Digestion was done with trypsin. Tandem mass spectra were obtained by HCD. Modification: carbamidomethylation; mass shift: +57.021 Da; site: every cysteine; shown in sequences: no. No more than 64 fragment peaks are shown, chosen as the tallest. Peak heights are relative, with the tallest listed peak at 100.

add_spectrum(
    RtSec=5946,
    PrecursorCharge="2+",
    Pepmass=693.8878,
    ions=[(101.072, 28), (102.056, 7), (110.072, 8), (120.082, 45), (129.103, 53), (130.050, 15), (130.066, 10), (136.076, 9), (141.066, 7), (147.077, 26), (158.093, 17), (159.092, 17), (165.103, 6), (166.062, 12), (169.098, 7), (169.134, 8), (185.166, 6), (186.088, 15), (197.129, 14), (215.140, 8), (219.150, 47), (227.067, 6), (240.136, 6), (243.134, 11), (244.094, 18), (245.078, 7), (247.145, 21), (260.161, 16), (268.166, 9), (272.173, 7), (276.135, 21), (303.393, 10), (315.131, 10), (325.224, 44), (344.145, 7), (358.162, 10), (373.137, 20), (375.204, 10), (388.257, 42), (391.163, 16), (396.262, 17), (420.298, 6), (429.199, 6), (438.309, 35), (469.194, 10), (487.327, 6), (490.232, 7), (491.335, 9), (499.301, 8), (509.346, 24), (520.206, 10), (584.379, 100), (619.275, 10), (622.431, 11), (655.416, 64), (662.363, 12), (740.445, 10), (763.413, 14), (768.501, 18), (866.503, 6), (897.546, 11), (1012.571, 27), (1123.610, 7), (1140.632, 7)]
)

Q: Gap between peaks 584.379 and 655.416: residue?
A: Peak-to-peak difference 71.037; matches alanine (A), residue mass 71.037.

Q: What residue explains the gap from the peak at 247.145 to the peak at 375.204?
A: The residue matching the gap of 128.059 is glutamine (Q), residue mass 128.059.

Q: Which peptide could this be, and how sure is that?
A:
1. VFQDEIAPVKIQ (confidence 99%)

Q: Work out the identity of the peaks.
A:
147.077,y_1 +Q
260.161,y_2 +I
388.257,y_3 +K
487.327,y_4 +V
584.379,y_5 +P
655.416,y_6 +A
768.501,y_7 +I
897.546,y_8 +E
1012.571,y_9 +D
1140.632,y_10 +Q
247.145,b_2 +VF
375.204,b_3 +Q
490.232,b_4 +D
619.275,b_5 +E
130.050,y_1-NH3
243.134,y_2-NH3
1123.610,y_10-NH3
219.150,a_2
169.098,internal AP
169.134,internal PV-CO
197.129,internal PV
227.067,internal DE-H2O
244.094,internal QD
245.078,internal DE
268.166,internal APV
276.135,internal FQ
325.224,internal PVK
358.162,internal DEI
373.137,internal QDE
391.163,internal FQD
396.262,internal APVK
429.199,internal DEIA
438.309,internal PVKI
520.206,internal FQDE
101.072,imm. Q
102.056,imm. E
120.082,imm. F

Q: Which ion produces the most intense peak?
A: The ion y_5 accounts for m/z 584.379: the last 5 residues (PVKIQ), charge 1+.

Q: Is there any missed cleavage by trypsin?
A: The chain stayed uncut after K10, which makes 1.

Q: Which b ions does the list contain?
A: b2, b3, b4 and b5.